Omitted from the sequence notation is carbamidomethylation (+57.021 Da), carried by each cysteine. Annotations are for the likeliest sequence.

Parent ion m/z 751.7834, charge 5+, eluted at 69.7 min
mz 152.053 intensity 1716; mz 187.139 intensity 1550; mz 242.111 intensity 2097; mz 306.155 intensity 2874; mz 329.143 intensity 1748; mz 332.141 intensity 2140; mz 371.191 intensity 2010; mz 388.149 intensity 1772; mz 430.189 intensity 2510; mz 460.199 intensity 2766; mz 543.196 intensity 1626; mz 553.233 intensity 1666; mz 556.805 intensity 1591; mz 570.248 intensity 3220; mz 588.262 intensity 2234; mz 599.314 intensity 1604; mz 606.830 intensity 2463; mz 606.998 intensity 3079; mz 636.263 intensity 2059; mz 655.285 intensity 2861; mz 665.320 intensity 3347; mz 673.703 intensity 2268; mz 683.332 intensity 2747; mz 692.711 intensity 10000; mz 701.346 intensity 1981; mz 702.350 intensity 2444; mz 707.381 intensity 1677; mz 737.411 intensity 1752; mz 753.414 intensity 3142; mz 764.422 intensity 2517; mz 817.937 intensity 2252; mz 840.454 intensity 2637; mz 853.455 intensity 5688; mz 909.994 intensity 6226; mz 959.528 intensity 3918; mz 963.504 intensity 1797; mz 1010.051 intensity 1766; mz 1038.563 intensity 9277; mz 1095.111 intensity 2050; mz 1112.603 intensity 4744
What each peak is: 692.711 [y19³⁺], 1038.563 [y19²⁺], 909.994 [y16²⁺], 853.455 [y15²⁺], 1112.603 [y10], 959.528 [y17²⁺], 570.248 [b6-H2O], 753.414 [y13²⁺], 606.998 [y16³⁺], 460.199 [b5], 683.332 [b7-H2O], 430.189 [int(TAEQ)], 673.703 [y18³⁺], 817.937 [y14²⁺], 588.262 [b6], 242.111 [b3-H2O], 1095.111 [y20²⁺], 371.191 [int(EQL)], 701.346 [b7], 1010.051 [y18²⁺], 329.143 [int(AEQ)], 556.805 [y10²⁺]
Best hit: GTTAEQLFGTNDTETIGTVLAEQHKPHVEGLLGYK [0.90]
Mods: none; Molecular formula: C165H260N44O56; Calculated mass: 3753.8850 Da; Precursor mass error: -1.2 ppm; Explained intensity: 67%; Residues the ladder does not order: G1-E5, F8-T15, Q23-K25, P26-K35

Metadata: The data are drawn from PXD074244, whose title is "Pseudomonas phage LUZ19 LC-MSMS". Taxon: Pseudomonas phage LUZ19. Digestion was done with trypsin. Tandem mass spectra were obtained on impact II.